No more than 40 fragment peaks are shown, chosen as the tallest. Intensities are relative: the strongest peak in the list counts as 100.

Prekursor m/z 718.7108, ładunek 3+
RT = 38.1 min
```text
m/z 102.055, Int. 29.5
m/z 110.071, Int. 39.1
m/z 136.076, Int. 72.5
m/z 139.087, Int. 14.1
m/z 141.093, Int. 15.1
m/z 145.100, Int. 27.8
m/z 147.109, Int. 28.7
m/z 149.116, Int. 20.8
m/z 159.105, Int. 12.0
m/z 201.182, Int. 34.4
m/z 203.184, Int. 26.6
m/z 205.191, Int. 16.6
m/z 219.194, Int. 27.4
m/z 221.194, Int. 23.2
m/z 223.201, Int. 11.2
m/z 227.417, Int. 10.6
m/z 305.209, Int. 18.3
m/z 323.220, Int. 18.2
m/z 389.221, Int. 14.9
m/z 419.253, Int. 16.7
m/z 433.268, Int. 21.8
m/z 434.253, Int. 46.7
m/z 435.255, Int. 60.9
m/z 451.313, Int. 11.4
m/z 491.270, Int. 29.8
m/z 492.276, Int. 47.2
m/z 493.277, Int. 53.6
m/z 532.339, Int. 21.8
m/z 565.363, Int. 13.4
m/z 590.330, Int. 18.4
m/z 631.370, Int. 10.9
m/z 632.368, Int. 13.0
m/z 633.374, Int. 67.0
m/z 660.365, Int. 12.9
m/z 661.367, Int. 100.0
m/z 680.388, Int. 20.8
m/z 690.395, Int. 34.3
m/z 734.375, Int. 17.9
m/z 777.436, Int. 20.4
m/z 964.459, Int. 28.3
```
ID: [iTRAQ8plex]-NWETEITAQPDGGK[iTRAQ8plex]
Certainty: 0.90
Competing matches: none
Mods: an iTRAQ 8-plex tag on the N-terminus and an iTRAQ 8-plex tag on K14; Molecular formula: C80[13C]14H148N24[15N]2O31; Theoretical neutral mass: 2153.1214 Da; Matched intensity: 18%; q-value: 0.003; Neutral mass: 2153.111 Da
What each peak is: 451.313 y1, 565.363 y3, 680.388 y4, 777.436 y5, 389.221 y5^2, 660.365 y10^2, 419.253 b1, 734.375 b3, 964.459 b5, 102.055 imm E, 305.209 whole tag

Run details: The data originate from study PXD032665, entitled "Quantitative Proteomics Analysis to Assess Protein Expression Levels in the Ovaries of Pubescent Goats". Sample origin: Capra hircus. Experimental condition: strain: Anhui white goat; material: ovary; itraq mix: prepubertal and pubertal ovaries. Proteolysis was carried out with trypsin. Data acquired on Q Exactive HF.